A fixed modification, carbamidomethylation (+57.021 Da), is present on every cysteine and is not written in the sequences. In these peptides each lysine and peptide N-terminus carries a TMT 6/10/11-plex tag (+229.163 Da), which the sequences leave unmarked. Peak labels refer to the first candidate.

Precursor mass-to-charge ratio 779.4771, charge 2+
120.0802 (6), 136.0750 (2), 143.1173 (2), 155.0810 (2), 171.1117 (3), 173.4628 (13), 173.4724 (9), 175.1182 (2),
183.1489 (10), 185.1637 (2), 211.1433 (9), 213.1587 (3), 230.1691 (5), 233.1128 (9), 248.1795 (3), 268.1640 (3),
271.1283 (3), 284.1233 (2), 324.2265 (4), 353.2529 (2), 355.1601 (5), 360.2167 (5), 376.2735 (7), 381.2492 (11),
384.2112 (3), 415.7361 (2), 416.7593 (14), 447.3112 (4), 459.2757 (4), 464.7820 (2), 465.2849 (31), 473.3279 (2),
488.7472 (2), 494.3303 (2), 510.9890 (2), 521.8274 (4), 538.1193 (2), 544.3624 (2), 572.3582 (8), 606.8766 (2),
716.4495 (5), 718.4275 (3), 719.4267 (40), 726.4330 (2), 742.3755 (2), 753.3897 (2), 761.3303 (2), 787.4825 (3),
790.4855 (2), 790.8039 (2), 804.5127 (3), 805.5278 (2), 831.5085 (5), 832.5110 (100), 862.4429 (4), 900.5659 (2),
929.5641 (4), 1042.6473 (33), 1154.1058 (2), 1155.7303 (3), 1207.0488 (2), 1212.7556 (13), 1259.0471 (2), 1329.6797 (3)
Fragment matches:
233.11: y2+
726.43: y7+
459.28: b2+
572.36: b3+
719.43: b4+
832.51: b5+
929.56: b6+
1042.65: b7+
1155.73: b8+
1212.76: b9+
544.36: a3+
804.51: a5+
143.12: internal IG-CO
171.11: internal IG
183.15: internal LP-CO
185.16: internal LV-CO
211.14: internal LP
213.16: internal LV
324.23: internal LPL
381.25: internal PLIG
494.33: internal PLIGL
120.08: F immonium
230.17: whole tag
Likeliest peptide: QTIFLPLIGLVD
Est. probability: 99%
Calculated mass: 1556.9381 Da | Share of listed intensity explained: 63% | Specificity: one end was not made by the enzyme | Order not fixed by the main ion series: Q1-T2, V11-D12

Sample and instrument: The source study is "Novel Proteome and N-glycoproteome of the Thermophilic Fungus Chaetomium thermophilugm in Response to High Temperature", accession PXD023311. Organism(s): Thermochaetoides thermophila. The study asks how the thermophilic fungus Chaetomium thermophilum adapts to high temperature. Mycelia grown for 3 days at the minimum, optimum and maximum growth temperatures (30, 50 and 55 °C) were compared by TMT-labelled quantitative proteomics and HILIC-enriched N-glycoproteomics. Recorded for this sample: strain: CGMCC 3.17990; material: mycelium; medium: CCM medium; time: 3 days growth; temperature: 30, 50 and 55 °C mixed in one TMT set; fraction: 2. The sample was digested using trypsin. For these measurements the instrument was Q Exactive Plus and fragmentation was done by HCD.